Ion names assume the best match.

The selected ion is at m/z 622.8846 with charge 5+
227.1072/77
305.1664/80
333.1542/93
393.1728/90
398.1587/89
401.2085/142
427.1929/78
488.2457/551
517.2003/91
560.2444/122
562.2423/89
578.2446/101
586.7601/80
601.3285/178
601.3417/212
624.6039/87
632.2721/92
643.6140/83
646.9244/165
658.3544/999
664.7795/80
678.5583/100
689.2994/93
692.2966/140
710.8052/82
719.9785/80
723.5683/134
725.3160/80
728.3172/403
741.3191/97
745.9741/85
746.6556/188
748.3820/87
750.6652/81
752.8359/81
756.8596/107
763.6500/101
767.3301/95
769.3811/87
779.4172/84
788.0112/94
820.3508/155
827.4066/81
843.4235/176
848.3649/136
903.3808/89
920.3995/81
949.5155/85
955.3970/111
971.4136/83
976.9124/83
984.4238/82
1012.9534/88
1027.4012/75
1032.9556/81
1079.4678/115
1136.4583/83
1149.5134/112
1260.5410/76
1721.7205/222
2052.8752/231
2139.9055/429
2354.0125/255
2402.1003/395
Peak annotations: y_3 at 401.2085, y_4 at 488.2457, y_5 at 601.3285, y_6 at 658.3544, y_8 at 843.4235, b_7 at 692.2966, b_8 at 820.3508, b_20 at 2139.9055, y_7-NH3 at 769.3811, y_22-NH3 at 2402.1003, b_19-H2O(2+) at 1032.9556
Proposed peptide: SPSEGPHQGPGQDHEREEQGQGQGLSPER, 90%
Mods: none
Elemental formula: C125H192N44O50
Precursor mass error: +1.0 ppm
Share of listed intensity explained: 36%
Cleavages seen: 8 of 28
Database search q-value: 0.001
From protein: Protamine-2 (Prm2, P07978)
Species: Mus musculus
Observed mass: 3109.387 Da

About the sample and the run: Sample species: Mus musculus. The sample: method: nanoLC-MS/MS, timsTOF Pro. For digestion, trypsin was used.